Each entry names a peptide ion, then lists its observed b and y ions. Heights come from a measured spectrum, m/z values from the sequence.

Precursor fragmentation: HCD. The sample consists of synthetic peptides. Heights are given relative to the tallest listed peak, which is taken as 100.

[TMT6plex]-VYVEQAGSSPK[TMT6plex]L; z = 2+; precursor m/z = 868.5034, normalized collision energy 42
1407.768 : 3 "y11"
1244.705 : 3 "y10"
1150.594 : 3 "b9"
1145.636 : 5 "y9"
1063.562 : 5 "b8"
1016.594 : 5 "y8"
976.530 : 7 "b7"
919.509 : 8 "b6"
888.535 : 12 "y7"
848.472 : 20 "b5"
817.498 : 16 "y6"
802.956 : 2 "b11^2+"
760.477 : 6 "y5"
720.413 : 34 "b4"
673.445 : 18 "y4"
591.370 : 33 "b3"
586.413 : 73 "y3"
492.302 : 82 "b2"
489.360 : 7 "y2"
329.239 : 100 "b1"

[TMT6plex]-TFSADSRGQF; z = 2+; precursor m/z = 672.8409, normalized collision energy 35
1014.464 : 14 "y9"
867.396 : 11 "y8"
838.414 : 5 "b6"
751.382 : 81 "b5"
709.326 : 5 "y6"
636.355 : 11 "b4"
594.299 : 100 "y5"
590.301 : 11 "b9^2+"
565.318 : 5 "b3"
526.272 : 5 "b8^2+"
497.761 : 16 "b7^2+"
478.286 : 8 "b2"
331.218 : 24 "b1"

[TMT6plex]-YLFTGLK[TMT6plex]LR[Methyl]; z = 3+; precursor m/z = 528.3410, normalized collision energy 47
1190.782 : 7 "y8"
1077.698 : 11 "y7"
930.630 : 14 "y6"
924.539 : 9 "b6"
829.582 : 9 "y5"
811.455 : 20 "b5"
754.434 : 8 "b4"
659.477 : 4 "y3"
653.386 : 33 "b3"
641.402 : 13 "b7^2+"
595.895 : 11 "y8^2+"
539.353 : 8 "y7^2+"
506.318 : 67 "b2"
415.295 : 11 "y5^2+"
393.234 : 80 "b1"
302.219 : 10 "y2"
189.135 : 100 "y1"

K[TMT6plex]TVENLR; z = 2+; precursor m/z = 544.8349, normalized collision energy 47
801.467 : 19 "b5"
687.424 : 23 "b4"
558.381 : 21 "b3"
531.289 : 7 "y4"
459.313 : 42 "b2"
402.246 : 23 "y3"
366.206 : 7 "y6^2+"
288.203 : 14 "y2"
175.119 : 100 "y1"